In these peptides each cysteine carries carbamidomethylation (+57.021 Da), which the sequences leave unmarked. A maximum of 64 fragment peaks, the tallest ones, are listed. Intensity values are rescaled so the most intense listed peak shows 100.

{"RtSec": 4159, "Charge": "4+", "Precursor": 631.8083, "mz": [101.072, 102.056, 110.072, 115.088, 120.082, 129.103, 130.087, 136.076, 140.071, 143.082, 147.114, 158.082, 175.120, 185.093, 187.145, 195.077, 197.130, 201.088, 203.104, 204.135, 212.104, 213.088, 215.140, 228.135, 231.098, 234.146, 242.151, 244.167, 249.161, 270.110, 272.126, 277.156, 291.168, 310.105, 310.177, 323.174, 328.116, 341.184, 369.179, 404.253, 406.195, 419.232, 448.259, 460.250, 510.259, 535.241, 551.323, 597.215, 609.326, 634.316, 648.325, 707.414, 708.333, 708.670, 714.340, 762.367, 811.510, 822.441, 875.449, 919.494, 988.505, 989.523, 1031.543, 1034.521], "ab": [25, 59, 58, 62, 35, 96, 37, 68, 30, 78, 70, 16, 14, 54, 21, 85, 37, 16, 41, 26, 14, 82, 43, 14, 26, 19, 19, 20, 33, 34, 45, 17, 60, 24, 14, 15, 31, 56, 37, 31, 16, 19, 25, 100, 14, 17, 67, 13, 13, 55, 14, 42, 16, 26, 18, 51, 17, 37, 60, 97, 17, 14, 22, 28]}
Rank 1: AAEIQESLGNHNDTANHLVEAYK (confidence 0.90)
Mods: none
Formula: C107H166N32O39
Calculated mass: 2523.1990 Da
Precursor error: +2.0 ppm
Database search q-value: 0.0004
From protein: Uncharacterized protein (CAALFM_CR01350CA, Q5A9E7)
Position in protein: 64-86
Protein's organism: Candida albicans
Measured neutral mass: 2523.204 Da
Order not shown by the fragments: I4-L18, E20-A21
Assigned peaks: y_1 147.114; y_2 310.177; y_4 510.259; y_5 609.326; b_2 143.082; b_3 272.126; y_1-H2O 129.103; y_1-NH3 130.087; a_2 115.088; immonium Q 101.072; immonium E 102.056; immonium H 110.072; immonium Y 136.076
Probably mixed in: ETDPDGVFLSGK (2+), giving y_2 204.135; b_2 231.098; y_3 291.168; y_4 404.253; y_5 551.323; y_7 707.414; y_8 822.441; y_9 919.494; y_10 1034.521

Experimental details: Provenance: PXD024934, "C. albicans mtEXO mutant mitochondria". Derived from Candida albicans. Sample conditions: material: isolated mitochondria; extract: FASP trypsin digest. The digestion used trypsin. Data were collected with HCD fragmentation on LTQ Orbitrap Elite.